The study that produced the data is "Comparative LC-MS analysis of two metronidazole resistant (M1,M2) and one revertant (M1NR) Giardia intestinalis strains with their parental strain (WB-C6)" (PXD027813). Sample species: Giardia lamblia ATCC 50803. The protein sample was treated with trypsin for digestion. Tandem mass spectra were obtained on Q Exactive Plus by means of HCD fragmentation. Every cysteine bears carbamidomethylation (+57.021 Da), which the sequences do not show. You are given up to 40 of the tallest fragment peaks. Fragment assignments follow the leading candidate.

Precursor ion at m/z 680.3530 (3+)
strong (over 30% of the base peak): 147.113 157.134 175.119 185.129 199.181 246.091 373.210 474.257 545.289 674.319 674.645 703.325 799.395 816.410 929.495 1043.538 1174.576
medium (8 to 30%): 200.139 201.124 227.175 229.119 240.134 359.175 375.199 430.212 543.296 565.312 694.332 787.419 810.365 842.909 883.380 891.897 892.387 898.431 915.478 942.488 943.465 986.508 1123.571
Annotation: y1 (175.119); a2 (199.181); b2 (227.175); y4 (545.289); y6 (787.419); y13++ (799.395); y14++ (842.909); y7 (915.478); y8 (986.508); y9 (1123.571)
ID: LLQSPDVYHAQLEPCLR
Conf.: 99%
Elemental formula: C90H143N25O27S
Precursor mass error: +3.2 ppm
Bond coverage: 9 of 16
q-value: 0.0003
Protein match: Uncharacterized protein (GL50803_004017, D3KH42)
Location: 463-479
Species: Giardia intestinalis
Neutral mass: 2038.037 Da
Residues the ladder does not order: P5-Y8, L12-E13, P14-L16